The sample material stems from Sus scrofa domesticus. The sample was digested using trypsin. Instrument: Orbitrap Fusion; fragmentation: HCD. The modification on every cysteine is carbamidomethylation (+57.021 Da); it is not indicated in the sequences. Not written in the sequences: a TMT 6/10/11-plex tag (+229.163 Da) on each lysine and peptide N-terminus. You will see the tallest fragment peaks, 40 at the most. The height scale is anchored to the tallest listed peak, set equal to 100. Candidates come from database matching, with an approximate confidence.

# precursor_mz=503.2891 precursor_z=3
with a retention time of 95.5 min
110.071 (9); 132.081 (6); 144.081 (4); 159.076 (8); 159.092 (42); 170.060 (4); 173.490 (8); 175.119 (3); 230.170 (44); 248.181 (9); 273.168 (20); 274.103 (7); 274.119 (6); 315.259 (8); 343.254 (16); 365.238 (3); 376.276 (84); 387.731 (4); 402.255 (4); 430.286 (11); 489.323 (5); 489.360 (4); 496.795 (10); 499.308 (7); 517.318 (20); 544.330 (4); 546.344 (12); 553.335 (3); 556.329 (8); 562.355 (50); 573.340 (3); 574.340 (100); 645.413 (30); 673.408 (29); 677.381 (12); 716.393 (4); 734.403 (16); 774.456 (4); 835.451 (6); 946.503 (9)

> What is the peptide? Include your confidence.
LSSGVTGDWK, probability 99%

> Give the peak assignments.
y1: 376.276
y2: 562.355
y3: 677.381
y4: 734.403
y5: 835.451
b1: 343.254
b2: 430.286
b3: 517.318
b4: 574.340
b5: 673.408
b6: 774.456
b8: 946.503
y2-NH3 2+: 273.168
y4-H2O: 716.393
b3-H2O: 499.308
b4-H2O: 556.329
a1: 315.259
a3: 489.323
a4: 546.344
a5: 645.413
internal TG: 159.076
internal TGD: 274.103
Imm-W: 159.092
intact tag: 230.170